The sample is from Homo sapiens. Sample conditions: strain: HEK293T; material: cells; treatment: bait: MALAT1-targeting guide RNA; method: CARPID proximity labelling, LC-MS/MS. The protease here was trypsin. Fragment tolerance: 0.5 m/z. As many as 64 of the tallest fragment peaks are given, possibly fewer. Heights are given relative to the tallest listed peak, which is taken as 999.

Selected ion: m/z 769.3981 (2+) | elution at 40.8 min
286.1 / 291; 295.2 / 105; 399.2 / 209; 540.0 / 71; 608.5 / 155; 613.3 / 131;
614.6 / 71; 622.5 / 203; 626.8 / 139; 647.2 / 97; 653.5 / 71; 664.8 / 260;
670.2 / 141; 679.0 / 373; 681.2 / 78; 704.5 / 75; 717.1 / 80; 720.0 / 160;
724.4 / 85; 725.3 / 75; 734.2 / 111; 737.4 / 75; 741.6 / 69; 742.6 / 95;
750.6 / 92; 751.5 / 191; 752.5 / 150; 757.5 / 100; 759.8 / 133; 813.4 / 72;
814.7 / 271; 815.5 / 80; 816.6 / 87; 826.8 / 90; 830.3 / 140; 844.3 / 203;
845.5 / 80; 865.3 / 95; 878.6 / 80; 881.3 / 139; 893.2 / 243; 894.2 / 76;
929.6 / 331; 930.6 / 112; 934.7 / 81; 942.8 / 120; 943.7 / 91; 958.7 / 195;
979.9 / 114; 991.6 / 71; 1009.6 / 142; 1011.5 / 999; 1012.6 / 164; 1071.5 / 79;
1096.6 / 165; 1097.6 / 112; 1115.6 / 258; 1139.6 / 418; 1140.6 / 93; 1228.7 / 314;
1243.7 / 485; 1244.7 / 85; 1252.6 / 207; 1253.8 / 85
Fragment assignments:
286.1,b2
295.2,y2
399.2,b3
653.5,a6
679.0,b12^2
720.0,y12^2
991.6,b9-H2O
1009.6,b9
1011.5,y9
1012.6,y9 M+1
1096.6,b10
1097.6,b10 M+1
1139.6,y10
1140.6,y10 M+1
1243.7,b11
1244.7,b11 M+1
1252.6,y11
1253.8,y11 M+1
Sequence: VWIKPGAEQSFLY (90%)
Mods: none; Monoisotopic mass: 1536.7977 Da; Mass error: -10.4 ppm; Explained intensity: 41%; Cleavages seen: 8 of 12; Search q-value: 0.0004; Observed mass: 1536.782 Da; Order not fixed by the main ion series: P5-Q9